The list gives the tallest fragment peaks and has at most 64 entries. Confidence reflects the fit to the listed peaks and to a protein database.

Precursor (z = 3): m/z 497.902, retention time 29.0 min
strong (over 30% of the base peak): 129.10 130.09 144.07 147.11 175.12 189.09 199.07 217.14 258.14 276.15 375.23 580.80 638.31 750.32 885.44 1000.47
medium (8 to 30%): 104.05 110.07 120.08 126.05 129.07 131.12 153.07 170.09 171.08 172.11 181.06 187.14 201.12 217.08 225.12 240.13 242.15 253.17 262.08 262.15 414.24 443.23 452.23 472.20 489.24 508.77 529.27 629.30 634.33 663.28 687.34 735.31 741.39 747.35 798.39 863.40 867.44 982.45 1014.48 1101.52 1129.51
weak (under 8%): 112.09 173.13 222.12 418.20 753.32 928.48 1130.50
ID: DTDGSLRPATSDEK, probability 99%
Monoisotopic mass: 1490.6849 Da
Intensity explained: 42%
Backbone bonds with an ion: 8 of 13
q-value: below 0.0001
Observed mass: 1490.684 Da
Peak identities:
m/z 112.09: Imm-R-NH3
m/z 129.10: y1-H2O
m/z 130.09: y1-NH3
m/z 147.11: y1
m/z 189.09: a2
m/z 199.07: b2-H2O
m/z 217.08: b2
m/z 258.14: y2-H2O
m/z 276.15: y2
m/z 414.24: int. GSLR
m/z 472.20: int. PATSD
m/z 508.77: y9^2
m/z 580.80: y11^2
m/z 629.30: y12-H2O^2
m/z 638.31: y12^2
m/z 747.35: y7
m/z 885.44: y8-H2O
m/z 1014.48: b10
m/z 1101.52: b11

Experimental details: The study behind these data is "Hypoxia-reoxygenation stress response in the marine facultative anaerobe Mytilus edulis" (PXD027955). Material from Mytilus edulis was analysed. Conditions of this sample: material: digestive gland mitochondria; extract: phosphoprotein enrichment; treatment: normoxic control. Proteolysis was carried out with trypsin. The measurements were made on Q Exactive.